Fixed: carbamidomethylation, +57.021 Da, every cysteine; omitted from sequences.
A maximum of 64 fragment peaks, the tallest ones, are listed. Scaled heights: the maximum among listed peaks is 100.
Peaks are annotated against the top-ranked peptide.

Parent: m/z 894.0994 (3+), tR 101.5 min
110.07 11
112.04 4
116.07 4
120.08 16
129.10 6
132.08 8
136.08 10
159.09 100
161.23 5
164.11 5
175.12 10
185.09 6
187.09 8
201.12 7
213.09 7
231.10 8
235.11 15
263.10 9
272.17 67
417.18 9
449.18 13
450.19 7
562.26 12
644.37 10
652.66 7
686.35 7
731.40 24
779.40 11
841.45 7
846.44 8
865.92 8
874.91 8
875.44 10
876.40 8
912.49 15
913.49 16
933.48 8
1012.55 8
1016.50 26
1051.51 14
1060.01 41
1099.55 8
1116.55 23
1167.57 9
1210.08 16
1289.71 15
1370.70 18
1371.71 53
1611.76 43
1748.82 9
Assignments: 175.12 [y1 +R] | 644.37 [y6] | 731.40 [y7 +S] | 846.44 [y8 +D] | 933.48 [y9 +S] | 1167.57 [y11 +FS] | 1611.76 [y15] | 1748.82 [y16 +H] | 874.91 [y16(2+)] | 1016.50 [y19(2+) +PSV] | 1060.01 [y20(2+) +S] | 1116.55 [y21(2+) +L] | 263.10 [b2 +DF] | 449.18 [b3 +W] | 562.26 [b4 +L] | 865.92 [y16-H2O(2+)] | 1051.51 [b9-H2O] | 235.11 [a2] | 185.09 [internal-SP] | 201.12 [internal-LS] | 110.07 [Imm-H] | 120.08 [Imm-F] | 159.09 [Imm-W]
Best candidate: DFWLSPSVHPEFAFSSDSPATSIR (prob. 99%)
PTMs: none
Molecular formula: C123H174N30O38
Mass error: +5.9 ppm
Matched intensity: 55%
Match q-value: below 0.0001
Species: Toxoplasma gondii
Neutral mass: 2679.276 Da
Order taken from the database: D1-F2, P6-V8, P10-A13, F14-S15, P19-I23
Probable co-eluting peptide: TEWPDFVAQIVNDPR [z=2] - 231.10 [b2] | 272.17 [y2] | 417.18 [b3] | 841.45 [y7] | 912.49 [y8] | 1370.70 [y12]

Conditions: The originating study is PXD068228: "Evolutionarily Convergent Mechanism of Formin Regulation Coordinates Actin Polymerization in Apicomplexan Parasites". Species: Toxoplasma gondii ME49. The sample: strain: ME49; extract: in-gel tryptic digest. Proteolysis: trypsin. The instrument used was Orbitrap Eclipse.